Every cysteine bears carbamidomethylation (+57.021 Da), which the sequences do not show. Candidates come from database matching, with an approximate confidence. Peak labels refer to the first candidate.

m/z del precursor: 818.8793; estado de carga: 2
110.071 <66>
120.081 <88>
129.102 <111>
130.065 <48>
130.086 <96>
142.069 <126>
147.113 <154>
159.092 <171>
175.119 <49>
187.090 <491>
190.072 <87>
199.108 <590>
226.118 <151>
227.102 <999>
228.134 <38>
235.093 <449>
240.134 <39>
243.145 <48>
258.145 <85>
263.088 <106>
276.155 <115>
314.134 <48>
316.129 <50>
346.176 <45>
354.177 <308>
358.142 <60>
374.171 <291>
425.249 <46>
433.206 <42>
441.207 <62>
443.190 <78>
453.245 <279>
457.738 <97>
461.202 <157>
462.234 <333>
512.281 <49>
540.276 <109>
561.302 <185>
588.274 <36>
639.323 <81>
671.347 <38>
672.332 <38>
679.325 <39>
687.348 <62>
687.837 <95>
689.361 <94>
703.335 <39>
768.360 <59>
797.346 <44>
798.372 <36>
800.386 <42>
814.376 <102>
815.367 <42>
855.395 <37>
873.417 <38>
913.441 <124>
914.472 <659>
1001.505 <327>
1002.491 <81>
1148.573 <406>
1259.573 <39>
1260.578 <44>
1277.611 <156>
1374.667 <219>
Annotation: 227.102 PE internal | 914.472 y7 | 199.108 PE-CO internal | 235.093 a2 | 1148.573 y9 | 462.234 y3 | 1001.505 y8 | 354.177 PQQ internal | 374.171 PEF internal | 453.245 PQQV internal | 1374.667 y11 | 561.302 y4 | 159.092 Imm-W | 461.202 PEFS internal | 1277.611 y10 | 147.113 y1 | 226.118 PQ internal | 276.155 y2 | 129.102 y1-H2O | 263.088 b2 | 457.738 y7^2 | 130.086 y1-NH3 | 687.837 y11^2 | 689.361 y5 | 120.081 Imm-F | 258.145 y2-H2O | 639.323 PQQVW internal | 441.207 SPQQ internal | 358.142 MPE internal | 316.129 WE internal | 1260.578 y10-NH3 | 800.386 y6-NH3 | 679.325 y11-NH3^2 | 672.332 y5-NH3 | 228.134 QV internal | 671.347 y5-H2O
Peptide matches:
1. MMPEFSPQQVWEK - 99%
Modifications: none | Chemical formula: C74H109N17O21S2 | Calculated monoisotopic mass: 1635.7425 Da | Error: +0.9 ppm | Share of listed intensity explained: 77% | Backbone bonds with an ion: 10 of 12 | From protein: Malonate--CoA ligase ACSF3, mitochondrial (ACSF3, Q4G176) | Residues: 266-278

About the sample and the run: The sample material stems from Homo sapiens. Sample conditions: clinical group: histologically normal; time: adult; material: B cells; extract: basic reversed-phase peptide fractionation; method: basic reversed-phase fractionation, LTQ Orbitrap Elite; fraction: 18. Peptides were fragmented with HCD.